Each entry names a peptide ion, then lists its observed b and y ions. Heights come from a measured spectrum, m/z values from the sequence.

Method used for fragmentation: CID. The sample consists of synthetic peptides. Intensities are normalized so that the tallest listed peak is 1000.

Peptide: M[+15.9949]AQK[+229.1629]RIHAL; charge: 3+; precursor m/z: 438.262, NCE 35
132.102=30 = y1
203.139=100 = y2
219.080=20 = b2
340.198=80 = y3
352.702=20 = b4++
430.752=50 = b5++
483.824=20 = y6++
487.294=110 = b6++
547.853=150 = y7++
555.824=1000 = b7++
583.372=70 = y8++
591.342=270 = b8++

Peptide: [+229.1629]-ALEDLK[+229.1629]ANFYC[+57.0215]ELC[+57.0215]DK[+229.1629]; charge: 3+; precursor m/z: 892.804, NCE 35
301.207=60 = b1
376.276=450 = y1
414.291=60 = b2
491.303=90 = y2
543.334=110 = b3
564.855=130 = b6++
600.374=120 = b7++
608.781=40 = y7++
651.333=230 = y3
657.395=260 = b8++
658.361=810 = b4
730.929=350 = b9++
764.417=220 = y4
771.445=70 = b5
812.461=360 = b10++
953.484=110 = y11++
956.998=450 = b12++
1010.026=970 = y12++
1013.540=290 = b13++
1053.491=210 = y6
1067.539=180 = y13++
1093.555=50 = b14++
1128.703=50 = b6
1132.061=120 = y14++
1151.068=1000 = b15++
1188.603=180 = y15++
1199.740=40 = b7
1216.554=210 = y7
1313.783=30 = b8
1363.622=80 = y8
1460.851=40 = b9
1477.665=60 = y9
1548.702=80 = y10
1623.915=30 = b10

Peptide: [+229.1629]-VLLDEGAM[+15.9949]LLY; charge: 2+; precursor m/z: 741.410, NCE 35
295.165=500 = y2
329.239=100 = b1
408.249=100 = y3
442.323=200 = b2
555.407=400 = b3
626.322=100 = y5
683.343=100 = y6
799.476=300 = b5
927.413=500 = y8
1040.497=100 = y9
1074.570=1000 = b8
1187.654=1000 = b9

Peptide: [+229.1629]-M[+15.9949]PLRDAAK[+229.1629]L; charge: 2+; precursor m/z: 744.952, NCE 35
377.206=85 = b1
429.739=11 = b5++
451.785=11 = y6++
489.360=96 = y2
500.776=43 = b7++
556.853=277 = y8++
560.397=64 = y3
587.342=43 = b3
631.434=1000 = y4
679.405=670 = b8++
746.461=43 = y5
858.471=362 = b5
902.562=32 = y6
929.508=11 = b6
1000.545=32 = b7
1015.646=11 = y7
1112.699=234 = y8

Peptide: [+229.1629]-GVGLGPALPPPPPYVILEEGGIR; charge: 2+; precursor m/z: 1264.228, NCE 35
386.260=10 = b2
443.282=40 = b3
531.289=10 = y5
556.366=60 = b4
613.387=80 = b5
710.440=10 = b6
720.398=10 = y13++
781.477=260 = b7
817.451=20 = y15++
894.561=580 = b8
991.614=30 = b9
1245.684=20 = y11
1342.737=20 = y12
1439.789=50 = y13
1536.842=90 = y14
1633.895=1000 = y15
1746.979=50 = y16
1915.069=30 = y18
1972.090=30 = y19

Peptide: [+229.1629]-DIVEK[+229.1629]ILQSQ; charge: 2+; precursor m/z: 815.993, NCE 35
345.197=100 = b1
458.281=70 = b2
522.329=170 = b5++
557.350=70 = b3
578.871=330 = b6++
588.335=10 = y5
635.413=480 = b7++
643.898=70 = y9++
686.392=130 = b4
699.442=1000 = b8++
742.958=480 = b9++
945.593=90 = y6
1043.650=70 = b5
1074.636=70 = y7
1156.734=80 = b6
1173.704=70 = y8
1269.818=80 = b7
1286.788=50 = y9
1397.877=10 = b8

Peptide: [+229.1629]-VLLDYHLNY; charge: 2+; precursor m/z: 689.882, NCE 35
296.124=20 = y2
329.239=30 = b1
409.208=40 = y3
442.323=20 = b2
485.782=1000 = b6++
542.324=660 = b7++
546.267=60 = y4
555.407=30 = b3
599.345=640 = b8++
670.434=780 = b4
709.330=360 = y5
824.357=10 = y6
833.497=380 = b5
970.556=190 = b6
1050.526=20 = y8
1083.640=70 = b7